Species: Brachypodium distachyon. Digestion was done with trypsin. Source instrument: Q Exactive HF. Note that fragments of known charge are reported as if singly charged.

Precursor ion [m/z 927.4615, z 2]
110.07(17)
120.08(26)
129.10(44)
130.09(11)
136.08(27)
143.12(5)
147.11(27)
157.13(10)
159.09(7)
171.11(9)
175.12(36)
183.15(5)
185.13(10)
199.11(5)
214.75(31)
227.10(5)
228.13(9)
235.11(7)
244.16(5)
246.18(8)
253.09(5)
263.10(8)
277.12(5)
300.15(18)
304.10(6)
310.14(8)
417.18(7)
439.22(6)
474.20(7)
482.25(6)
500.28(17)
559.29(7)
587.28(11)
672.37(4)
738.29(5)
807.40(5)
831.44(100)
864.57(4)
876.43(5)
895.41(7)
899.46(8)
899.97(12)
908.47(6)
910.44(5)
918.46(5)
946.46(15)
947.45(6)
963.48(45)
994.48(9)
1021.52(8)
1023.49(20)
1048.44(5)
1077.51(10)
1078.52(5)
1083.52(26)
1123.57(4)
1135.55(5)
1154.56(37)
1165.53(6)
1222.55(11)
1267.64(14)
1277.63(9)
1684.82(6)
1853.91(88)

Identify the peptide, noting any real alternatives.
GLGMDIIAHDPYAPIDR - 99%

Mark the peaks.
110.07,immonium H
136.08,immonium Y
143.12,a2
171.11,b2
175.12,y1
228.13,b3
304.10,GMD internal
417.18,LGMD internal
474.20,b5
500.28,y4
559.29,a6
587.28,b6
831.44,y7
908.47,b9
918.46,p-H2O^2+
946.46,y8
1023.49,b10
1083.52,y9
1154.56,y10
1267.64,y11
1853.91,p

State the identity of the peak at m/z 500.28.
It is y4 at m/z 500.28: the last 4 residues (PIDR), charge 1+.